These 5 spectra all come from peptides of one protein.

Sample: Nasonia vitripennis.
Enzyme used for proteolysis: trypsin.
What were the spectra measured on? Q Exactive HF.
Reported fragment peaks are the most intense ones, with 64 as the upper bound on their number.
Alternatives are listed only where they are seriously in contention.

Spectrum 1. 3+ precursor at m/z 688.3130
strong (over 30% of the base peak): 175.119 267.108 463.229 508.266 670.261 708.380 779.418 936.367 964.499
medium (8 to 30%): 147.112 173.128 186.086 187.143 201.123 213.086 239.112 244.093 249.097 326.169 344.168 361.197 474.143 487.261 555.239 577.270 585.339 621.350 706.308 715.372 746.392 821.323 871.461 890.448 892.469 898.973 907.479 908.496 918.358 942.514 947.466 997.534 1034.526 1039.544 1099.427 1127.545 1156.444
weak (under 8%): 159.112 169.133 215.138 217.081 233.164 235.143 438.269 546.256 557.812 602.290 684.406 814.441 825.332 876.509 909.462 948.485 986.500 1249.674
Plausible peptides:
#1 HEPVNEDDYGQASLFWR [0.99]
Peak labels: int(SL-CO) at 173.13, y1 at 175.12, int(GQ) at 186.09, int(SL) at 201.12, a2 at 239.11, int(NE) at 244.09, b2-H2O at 249.10, b2 at 267.11, int(EPV) at 326.17, y2-NH3 at 344.17, y2 at 361.20, b4 at 463.23, int(NEDD) at 474.14, y3 at 508.27, int(PVNED) at 555.24, b5 at 577.27, y4 at 621.35, int(PVNEDD) at 670.26, b6 at 706.31, y5 at 708.38, y6 at 779.42, y7-NH3 at 890.45, y7 at 907.48, b8-H2O at 918.36, b8 at 936.37, y8-NH3 at 947.47, y8 at 964.50, b9 at 1099.43, b10 at 1156.44

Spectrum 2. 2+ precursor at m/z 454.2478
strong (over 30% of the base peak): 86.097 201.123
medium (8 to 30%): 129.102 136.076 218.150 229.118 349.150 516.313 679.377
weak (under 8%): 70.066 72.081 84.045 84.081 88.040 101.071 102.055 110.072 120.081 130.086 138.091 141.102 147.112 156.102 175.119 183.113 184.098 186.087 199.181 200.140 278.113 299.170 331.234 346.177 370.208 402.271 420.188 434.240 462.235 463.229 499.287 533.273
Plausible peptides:
#1 DLYNAIAK [0.99]
Peak labels: imm. K-NH3 at 84.08, imm. L/I at 86.10, a1 at 88.04, y1-H2O at 129.10, y1-NH3 at 130.09, imm. Y at 136.08, y1 at 147.11, int(NA) at 186.09, y2-H2O at 200.14, a2 at 201.12, y2 at 218.15, b2 at 229.12, int(YN) at 278.11, int(NAI) at 299.17, y3 at 331.23, int(YNA) at 349.15, int(NAIA) at 370.21, y4 at 402.27, int(LYNA) at 462.24, y5-NH3 at 499.29, y5 at 516.31, y6 at 679.38

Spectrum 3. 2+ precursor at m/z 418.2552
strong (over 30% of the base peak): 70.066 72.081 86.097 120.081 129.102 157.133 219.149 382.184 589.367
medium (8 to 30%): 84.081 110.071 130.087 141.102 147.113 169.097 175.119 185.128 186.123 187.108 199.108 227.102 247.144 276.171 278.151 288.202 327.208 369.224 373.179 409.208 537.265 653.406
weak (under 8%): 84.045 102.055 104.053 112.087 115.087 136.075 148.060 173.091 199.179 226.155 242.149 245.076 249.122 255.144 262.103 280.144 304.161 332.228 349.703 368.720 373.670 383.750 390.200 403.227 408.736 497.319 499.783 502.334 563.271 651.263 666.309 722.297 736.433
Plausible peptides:
#1 VFSGIGKK [0.99]
Peak labels: imm. V at 72.08, imm. K-NH3 at 84.08, imm. L/I at 86.10, imm. F at 120.08, y1-H2O at 129.10, y1-NH3 at 130.09, y1 at 147.11, a2 at 219.15, b2 at 247.14, y3 at 332.23, y7^2 at 368.72, y5 at 502.33, y6 at 589.37, y7 at 736.43

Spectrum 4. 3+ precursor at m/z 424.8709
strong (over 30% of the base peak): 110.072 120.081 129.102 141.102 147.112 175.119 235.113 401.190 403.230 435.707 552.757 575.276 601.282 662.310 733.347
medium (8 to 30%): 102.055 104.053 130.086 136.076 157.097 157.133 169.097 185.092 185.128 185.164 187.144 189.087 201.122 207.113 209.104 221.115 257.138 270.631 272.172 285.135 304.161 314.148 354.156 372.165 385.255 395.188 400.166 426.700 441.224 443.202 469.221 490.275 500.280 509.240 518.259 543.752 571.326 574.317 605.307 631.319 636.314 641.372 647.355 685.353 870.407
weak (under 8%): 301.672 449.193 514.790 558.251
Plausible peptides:
#1 APSFHASGDVER [0.99]
Peak labels: imm. E at 102.06, imm. H at 110.07, imm. F at 120.08, a2 at 141.10, int(PS-CO) at 157.10, b2 at 169.10, y1 at 175.12, int(PS) at 185.09, int(HA) at 209.10, int(FH-CO) at 257.14, b5^2 at 270.63, int(FH) at 285.14, y2 at 304.16, int(SFH-H2O) at 354.16, int(SFH) at 372.17, y11^3 at 401.19, y3 at 403.23, y8-H2O^2 at 426.70, y8^2 at 435.71, int(SFHA) at 443.20, int(PSFH) at 469.22, y9^2 at 509.24, y4 at 518.26, y10-H2O^2 at 543.75, y10^2 at 552.76, y5-NH3 at 558.25, y5 at 575.28, y11^2 at 601.28, y6 at 662.31, y7 at 733.35, y8 at 870.41

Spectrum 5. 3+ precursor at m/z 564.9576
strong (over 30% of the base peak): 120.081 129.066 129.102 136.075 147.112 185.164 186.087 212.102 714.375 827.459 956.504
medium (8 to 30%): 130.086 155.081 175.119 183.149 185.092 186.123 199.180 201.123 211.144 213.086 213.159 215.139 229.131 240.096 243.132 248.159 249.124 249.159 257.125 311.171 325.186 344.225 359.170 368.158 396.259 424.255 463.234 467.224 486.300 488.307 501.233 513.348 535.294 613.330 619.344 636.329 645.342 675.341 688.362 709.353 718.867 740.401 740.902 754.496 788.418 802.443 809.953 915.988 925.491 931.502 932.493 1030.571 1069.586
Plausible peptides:
#1 GAGAFGYLEITHDITK [0.99]
Peak labels: imm. F at 120.08, b2 at 129.07, y1-H2O at 129.10, y1-NH3 at 130.09, imm. Y at 136.08, y1 at 147.11, b3 at 186.09, a4 at 229.13, y2 at 248.16, b4 at 257.13, int(FGY) at 368.16, int(ITHD) at 467.22, y9^2 at 535.29, y5 at 613.33, y11-H2O^2 at 636.33, y11^2 at 645.34, y6 at 714.38, y12^2 at 718.87, y7 at 827.46, y8 at 956.50, y9 at 1069.59

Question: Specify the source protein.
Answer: Catalase (A0A7M7QCG1).

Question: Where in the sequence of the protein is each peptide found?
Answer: GAGAFGYLEITHDITK (180-195), VFSGIGKK (201-208), DLYNAIAK (366-373), APSFHASGDVER (522-533), HEPVNEDDYGQASLFWR (534-550).

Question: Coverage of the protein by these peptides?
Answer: A total of 61 of 615 residues (10%).